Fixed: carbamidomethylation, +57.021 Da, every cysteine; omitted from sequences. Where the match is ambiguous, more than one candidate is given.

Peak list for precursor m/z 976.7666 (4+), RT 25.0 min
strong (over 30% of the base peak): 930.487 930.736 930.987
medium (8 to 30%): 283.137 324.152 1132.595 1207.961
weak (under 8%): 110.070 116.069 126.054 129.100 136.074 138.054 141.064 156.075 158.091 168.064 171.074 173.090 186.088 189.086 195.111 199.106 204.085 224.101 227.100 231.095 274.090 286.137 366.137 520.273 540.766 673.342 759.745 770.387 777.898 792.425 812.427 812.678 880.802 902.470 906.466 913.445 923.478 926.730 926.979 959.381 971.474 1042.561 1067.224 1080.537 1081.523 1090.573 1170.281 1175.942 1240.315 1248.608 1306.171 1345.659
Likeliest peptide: NAPPEPVPPPRAAPAPTHVRSPQPPPPAPAPARDELPD [tentative]
Observed mass: 3903.037 Da
Peak annotations: 231.095 y2, 1080.537 y10, 540.766 y10(2+), 1248.608 y12, 1345.659 y13, 673.342 y13(2+), 770.387 y15(2+), 1067.224 y31(3+), 1132.595 y33(3+), 1207.961 y35(3+), 1240.315 y36(3+), 930.487 y36(4+), 186.088 b2, 283.137 b3, 158.091 a2, 110.070 imm. H, 930.736 y36(4+) isotope, 930.987 y36(4+) 2nd isotope

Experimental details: The sample is from Homo sapiens. Sample details: material: urine; clinical group: healthy; extract: endogenous peptide fraction (ultrafiltrate); fraction: fraction 7-9; method: LC-MS/MS, Q Exactive. MS2 fragmentation method: HCD.